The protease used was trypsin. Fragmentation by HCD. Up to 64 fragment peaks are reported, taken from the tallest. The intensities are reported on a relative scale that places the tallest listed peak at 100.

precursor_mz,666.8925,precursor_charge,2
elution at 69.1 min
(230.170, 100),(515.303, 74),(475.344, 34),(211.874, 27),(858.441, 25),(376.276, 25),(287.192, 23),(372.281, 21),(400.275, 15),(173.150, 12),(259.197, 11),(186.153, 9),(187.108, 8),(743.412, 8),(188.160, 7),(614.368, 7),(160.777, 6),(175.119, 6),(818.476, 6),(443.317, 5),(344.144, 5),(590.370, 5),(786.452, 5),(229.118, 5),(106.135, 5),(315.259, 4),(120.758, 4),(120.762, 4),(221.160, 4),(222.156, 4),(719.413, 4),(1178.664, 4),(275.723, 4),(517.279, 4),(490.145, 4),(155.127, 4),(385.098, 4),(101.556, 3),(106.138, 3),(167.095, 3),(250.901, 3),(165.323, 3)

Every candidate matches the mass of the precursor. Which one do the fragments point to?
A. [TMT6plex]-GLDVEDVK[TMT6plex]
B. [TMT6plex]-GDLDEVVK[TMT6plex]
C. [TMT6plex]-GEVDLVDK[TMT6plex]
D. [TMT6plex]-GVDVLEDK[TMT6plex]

A

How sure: very strong, 99%
Assigned peaks: 229.118 is int(LD), 230.170 is cleaved tag, 259.197 is a1, 287.192 is b1, 344.144 is int(DVE), 372.281 is a2, 376.276 is y1, 400.275 is b2, 475.344 is y2, 515.303 is b3, 590.370 is y3, 614.368 is b4, 719.413 is y4, 743.412 is b5, 818.476 is y5, 858.441 is b6